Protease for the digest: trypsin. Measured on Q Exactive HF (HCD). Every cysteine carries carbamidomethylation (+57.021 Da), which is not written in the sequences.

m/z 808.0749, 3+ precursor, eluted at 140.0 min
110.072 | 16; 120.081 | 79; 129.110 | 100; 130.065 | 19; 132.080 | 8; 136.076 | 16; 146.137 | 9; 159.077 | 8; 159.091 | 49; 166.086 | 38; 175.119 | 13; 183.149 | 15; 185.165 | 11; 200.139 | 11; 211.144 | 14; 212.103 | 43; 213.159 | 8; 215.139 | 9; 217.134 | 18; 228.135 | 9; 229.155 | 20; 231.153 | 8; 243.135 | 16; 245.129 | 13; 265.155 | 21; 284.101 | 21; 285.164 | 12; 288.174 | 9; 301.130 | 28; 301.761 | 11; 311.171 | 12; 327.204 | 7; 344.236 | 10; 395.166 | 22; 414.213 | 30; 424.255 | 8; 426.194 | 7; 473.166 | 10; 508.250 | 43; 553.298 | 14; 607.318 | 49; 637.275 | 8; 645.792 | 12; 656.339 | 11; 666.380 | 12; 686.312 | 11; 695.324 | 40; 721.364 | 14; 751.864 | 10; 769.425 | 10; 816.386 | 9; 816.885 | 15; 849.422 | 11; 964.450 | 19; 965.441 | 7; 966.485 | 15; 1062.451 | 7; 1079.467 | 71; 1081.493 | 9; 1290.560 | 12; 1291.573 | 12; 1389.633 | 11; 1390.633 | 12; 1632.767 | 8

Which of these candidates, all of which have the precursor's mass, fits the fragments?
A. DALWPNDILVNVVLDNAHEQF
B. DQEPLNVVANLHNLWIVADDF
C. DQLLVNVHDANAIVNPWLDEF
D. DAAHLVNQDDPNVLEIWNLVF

Answer: D
b and y ions matched in the spectrum: 1 for A, 2 for B, 1 for C and 15 for D.

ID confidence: almost certain
What each peak is:
m/z 110.07: H immonium
m/z 120.08: F immonium
m/z 159.08: a_2
m/z 159.09: W immonium
m/z 166.09: y_1
m/z 185.17: int. LV-CO
m/z 200.14: int. NL-CO
m/z 212.10: int. PN
m/z 213.16: int. LV
m/z 215.14: int. LE-CO
m/z 228.14: int. NL
m/z 243.14: int. LE
m/z 265.16: y_2
m/z 301.13: int. WN
m/z 311.17: int. PNV
m/z 327.20: int. LVN
m/z 395.17: b_4
m/z 414.21: int. IWN
m/z 424.26: int. PNVL
m/z 473.17: int. NQDD
m/z 508.25: b_5
m/z 553.30: int. PNVLE
m/z 607.32: b_6
m/z 637.28: b_12-NH3²⁺
m/z 645.79: b_12²⁺
m/z 666.38: int. PNVLEI
m/z 686.31: b_13-H2O²⁺
m/z 695.32: b_13²⁺
m/z 721.36: b_7
m/z 751.86: b_14²⁺
m/z 816.39: b_15²⁺
m/z 816.89: b_15²⁺ M+1
m/z 849.42: b_8
m/z 964.45: b_9
m/z 1062.45: b_10-NH3
m/z 1079.47: b_10
m/z 1290.56: b_12
m/z 1291.57: b_12 M+1
m/z 1389.63: b_13
m/z 1390.63: b_13 M+1